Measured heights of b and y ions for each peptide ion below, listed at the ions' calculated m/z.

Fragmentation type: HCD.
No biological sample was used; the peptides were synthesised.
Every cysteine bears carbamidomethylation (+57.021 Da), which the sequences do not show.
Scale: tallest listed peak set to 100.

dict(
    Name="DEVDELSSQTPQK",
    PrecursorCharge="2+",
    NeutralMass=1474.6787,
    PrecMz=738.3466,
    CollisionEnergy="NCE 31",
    peak_list=[(147.113,12,"y1"),(245.077,100,"b2"),(275.171,3,"y2"),(344.145,30,"b3"),(372.224,63,"y3"),(459.172,14,"b4"),(473.272,19,"y4"),(588.215,12,"b5"),(601.330,4,"y5"),(688.362,28,"y6"),(701.299,7,"b6"),(775.394,71,"y7"),(788.331,4,"b7"),(888.479,33,"y8"),(1017.521,19,"y9"),(1132.548,40,"y10"),(1231.616,7,"y11")]
)

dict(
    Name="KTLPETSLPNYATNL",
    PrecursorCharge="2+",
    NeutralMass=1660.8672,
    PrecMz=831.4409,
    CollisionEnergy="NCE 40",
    peak_list=[(132.102,9,"y1"),(230.150,15,"b2"),(246.145,58,"y2"),(343.234,37,"b3"),(440.287,5,"b4"),(569.329,11,"b5"),(622.830,10,"b11++"),(670.377,12,"b6"),(757.409,33,"b7"),(870.493,100,"b8"),(1081.589,66,"b10")]
)

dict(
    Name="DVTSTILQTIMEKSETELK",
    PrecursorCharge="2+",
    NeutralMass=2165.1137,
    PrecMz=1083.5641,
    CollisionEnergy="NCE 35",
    peak_list=[(147.113,46,"y1"),(215.103,72,"b2"),(260.197,54,"y2"),(316.150,100,"b3"),(389.239,13,"y3"),(490.287,38,"y4"),(504.230,37,"b5"),(617.314,51,"b6"),(619.330,16,"y5"),(654.839,6,"y11++"),(706.362,69,"y6"),(718.869,9,"y12++"),(730.398,26,"b7"),(775.411,45,"y13++"),(831.953,24,"y14++"),(834.457,56,"y7"),(858.457,9,"b8"),(882.477,21,"y15++"),(925.993,22,"y16++"),(959.504,13,"b9"),(963.499,40,"y8"),(976.516,40,"y17++"),(1010.511,6,"b18++"),(1026.051,11,"y18++"),(1094.540,88,"y9"),(1207.624,52,"y10"),(1308.672,82,"y11"),(1436.730,47,"y12"),(1549.814,44,"y13")]
)

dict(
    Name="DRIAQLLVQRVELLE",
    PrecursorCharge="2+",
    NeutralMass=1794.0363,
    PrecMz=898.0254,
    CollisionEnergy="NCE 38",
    peak_list=[(148.060,8,"y1"),(261.145,17,"y2"),(272.135,23,"b2"),(385.219,5,"b3"),(405.745,4,"b7++"),(455.279,5,"b8++"),(456.257,7,"b4"),(584.315,9,"b5"),(597.359,18,"b10++"),(646.893,4,"b11++"),(697.399,33,"b6"),(711.415,42,"b12++"),(758.441,6,"y6"),(767.957,13,"b13++"),(810.483,54,"b7"),(824.499,16,"b14++"),(840.512,100,"y14++"),(886.499,10,"y7"),(909.552,30,"b8"),(985.568,15,"y8"),(1037.610,12,"b9"),(1098.652,23,"y9"),(1193.711,3,"b10"),(1211.736,20,"y10"),(1339.794,12,"y11"),(1410.832,20,"y12"),(1523.916,15,"y13")]
)